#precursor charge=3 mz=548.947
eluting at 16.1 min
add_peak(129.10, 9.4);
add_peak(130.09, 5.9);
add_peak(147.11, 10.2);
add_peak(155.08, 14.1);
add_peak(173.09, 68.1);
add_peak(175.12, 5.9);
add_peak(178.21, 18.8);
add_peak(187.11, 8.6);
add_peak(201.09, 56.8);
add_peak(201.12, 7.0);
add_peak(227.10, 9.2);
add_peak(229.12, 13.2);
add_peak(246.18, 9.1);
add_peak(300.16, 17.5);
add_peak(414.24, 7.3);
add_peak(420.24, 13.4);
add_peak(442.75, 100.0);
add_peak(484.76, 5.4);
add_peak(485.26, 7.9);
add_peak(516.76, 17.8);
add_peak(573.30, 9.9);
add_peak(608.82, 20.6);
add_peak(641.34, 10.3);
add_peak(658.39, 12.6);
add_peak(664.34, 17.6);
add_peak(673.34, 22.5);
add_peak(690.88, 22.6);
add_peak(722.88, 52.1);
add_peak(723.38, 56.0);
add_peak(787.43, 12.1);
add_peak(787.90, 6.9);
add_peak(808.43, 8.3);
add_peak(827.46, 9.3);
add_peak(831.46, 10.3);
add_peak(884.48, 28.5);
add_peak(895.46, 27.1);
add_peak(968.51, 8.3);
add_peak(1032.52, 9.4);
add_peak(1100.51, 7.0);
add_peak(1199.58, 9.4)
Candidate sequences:
1. AEVEALHSSGM(ox)TAVVK	99%
Modified residues: oxidation on M11
Molecular formula: C69H117N19O25S
Theoretical neutral mass: 1643.8189 Da
Cleavages seen: 9 of 15
Precursor neutral mass: 1643.819 Da
Assignments: 147.11 is y1 | 246.18 is y2 | 808.43 is y8 | 895.46 is y9 | 1032.52 is y10 | 516.76 is y10²⁺ | 573.30 is y11²⁺ | 608.82 is y12²⁺ | 673.34 is y13²⁺ | 722.88 is y14²⁺ | 201.09 is b2 | 300.16 is b3 | 129.10 is y1-H2O | 130.09 is y1-NH3 | 831.46 is y9-CH4SO | 968.51 is y10-CH4SO | 484.76 is y10-CH4SO²⁺ | 641.34 is y13-CH4SO²⁺ | 664.34 is y13-H2O²⁺ | 690.88 is y14-CH4SO²⁺ | 173.09 is a2 | 201.12 is int. EV-CO | 229.12 is int. EV | 723.38 is y14²⁺ 13C

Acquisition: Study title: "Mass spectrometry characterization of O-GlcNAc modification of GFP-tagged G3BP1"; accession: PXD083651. Species in the dataset: Homo sapiens and Rattus norvegicus. Conditions of this sample: strain: H9c2; material: cardiomyoblast cells, GFP-Trap eluate gel band; genotype: overexpression of human EGFP-G3BP1 (adenovirus); dose: MOI 50; time: 24 h after transduction; medium: DMEM with 10% fetal bovine serum; extract: GFP-Trap pull-down, in-gel trypsin digest; fraction: gel bands a-b (~79 kDa doublet). The proteins had been digested by trypsin. The instrument in this experiment was Orbitrap Fusion Lumos; ions were fragmented by HCD.